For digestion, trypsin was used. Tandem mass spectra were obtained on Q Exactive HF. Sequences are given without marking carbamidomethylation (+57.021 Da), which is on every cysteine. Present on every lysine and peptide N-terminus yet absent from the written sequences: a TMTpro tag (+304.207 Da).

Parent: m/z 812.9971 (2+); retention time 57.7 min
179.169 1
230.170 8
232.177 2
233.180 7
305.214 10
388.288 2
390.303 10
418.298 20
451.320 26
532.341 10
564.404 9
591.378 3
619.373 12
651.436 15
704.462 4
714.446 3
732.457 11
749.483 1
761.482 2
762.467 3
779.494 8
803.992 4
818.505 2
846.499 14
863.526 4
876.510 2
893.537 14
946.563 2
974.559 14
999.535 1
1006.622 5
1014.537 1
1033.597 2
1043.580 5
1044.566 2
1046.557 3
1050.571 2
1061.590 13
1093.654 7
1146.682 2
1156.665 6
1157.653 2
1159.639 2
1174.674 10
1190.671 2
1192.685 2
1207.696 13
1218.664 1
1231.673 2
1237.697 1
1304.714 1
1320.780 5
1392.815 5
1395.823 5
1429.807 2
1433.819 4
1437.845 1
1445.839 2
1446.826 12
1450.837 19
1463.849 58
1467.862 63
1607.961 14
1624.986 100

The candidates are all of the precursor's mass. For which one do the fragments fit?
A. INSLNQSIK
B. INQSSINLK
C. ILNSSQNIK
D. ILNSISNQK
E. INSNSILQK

Best fit: A

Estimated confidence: high
Fragment assignments: [(305.214, "tag ion"), (390.303, "a1"), (418.298, "b1"), (451.320, "y1"), (532.341, "b2"), (564.404, "y2"), (591.378, "a3"), (619.373, "b3"), (651.436, "y3"), (704.462, "a4"), (714.446, "b4-H2O"), (732.457, "b4"), (761.482, "y4-H2O"), (762.467, "y4-NH3"), (779.494, "y4"), (803.992, "parent-H2O^2+"), (818.505, "a5"), (846.499, "b5"), (876.510, "y5-NH3"), (893.537, "y5"), (946.563, "a6"), (974.559, "b6"), (1006.622, "y6"), (1033.597, "a7"), (1043.580, "b7-H2O"), (1044.566, "b7-NH3"), (1061.590, "b7"), (1093.654, "y7"), (1146.682, "a8"), (1156.665, "b8-H2O"), (1157.653, "b8-NH3"), (1174.674, "b8"), (1190.671, "y8-NH3"), (1207.696, "y8"), (1624.986, "parent")]